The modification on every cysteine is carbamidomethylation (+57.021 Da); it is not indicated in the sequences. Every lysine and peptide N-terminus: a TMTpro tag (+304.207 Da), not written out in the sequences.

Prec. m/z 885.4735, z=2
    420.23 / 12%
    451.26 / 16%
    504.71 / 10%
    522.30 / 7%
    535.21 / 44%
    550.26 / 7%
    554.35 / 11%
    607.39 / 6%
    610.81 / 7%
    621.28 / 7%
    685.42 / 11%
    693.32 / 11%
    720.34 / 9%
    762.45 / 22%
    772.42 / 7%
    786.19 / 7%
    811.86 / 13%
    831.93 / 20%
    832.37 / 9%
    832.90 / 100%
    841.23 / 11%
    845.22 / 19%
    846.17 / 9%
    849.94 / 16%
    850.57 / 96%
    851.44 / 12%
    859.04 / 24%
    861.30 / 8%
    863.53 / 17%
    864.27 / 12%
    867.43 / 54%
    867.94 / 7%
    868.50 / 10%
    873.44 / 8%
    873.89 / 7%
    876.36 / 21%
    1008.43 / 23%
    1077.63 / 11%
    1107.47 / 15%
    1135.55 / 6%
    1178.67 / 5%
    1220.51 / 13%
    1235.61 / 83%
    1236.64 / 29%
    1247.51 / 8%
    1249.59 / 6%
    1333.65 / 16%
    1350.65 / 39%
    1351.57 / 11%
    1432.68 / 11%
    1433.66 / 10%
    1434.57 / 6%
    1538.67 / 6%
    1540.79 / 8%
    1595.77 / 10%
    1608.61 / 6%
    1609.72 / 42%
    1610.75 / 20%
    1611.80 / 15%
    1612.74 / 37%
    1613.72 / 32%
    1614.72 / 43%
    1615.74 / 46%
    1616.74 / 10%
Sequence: DDGTWEVLLVYR
How sure: very high
Modified residues: only the fixed ones | Calculated mass: 1768.9320 Da | Explained intensity: 33% | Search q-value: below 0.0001 | Measured neutral mass: 1768.932 Da | Order taken from the database: W5-E6
Marked peaks: 550.26 = y4, 762.45 = y6, 1077.63 = y8, 1178.67 = y9, 1235.61 = y10, 1350.65 = y11, 420.23 = b1, 535.21 = b2, 693.32 = b4, 1008.43 = b6, 1107.47 = b7, 1220.51 = b8, 1333.65 = b9, 1432.68 = b10, 1595.77 = b11, 873.44 = y7-H2O, 861.30 = b5-H2O, 876.36 = p-H2O++, 1236.64 = y10 iso1, 1351.57 = y11 iso1, 1433.66 = b10 iso1

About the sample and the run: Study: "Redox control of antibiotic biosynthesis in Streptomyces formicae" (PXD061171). The specimen is from Streptomyces formicae. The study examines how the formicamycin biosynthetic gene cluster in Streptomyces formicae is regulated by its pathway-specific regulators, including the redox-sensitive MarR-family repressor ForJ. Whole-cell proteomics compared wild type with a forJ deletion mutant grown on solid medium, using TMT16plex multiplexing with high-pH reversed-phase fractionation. Conditions of this sample: material: whole-cell biomass; medium: SFM agar; time: 5 days growth. Protease used: trypsin. Setup: Orbitrap Eclipse, CID. Expect fragment mass errors of up to 0.5 m/z.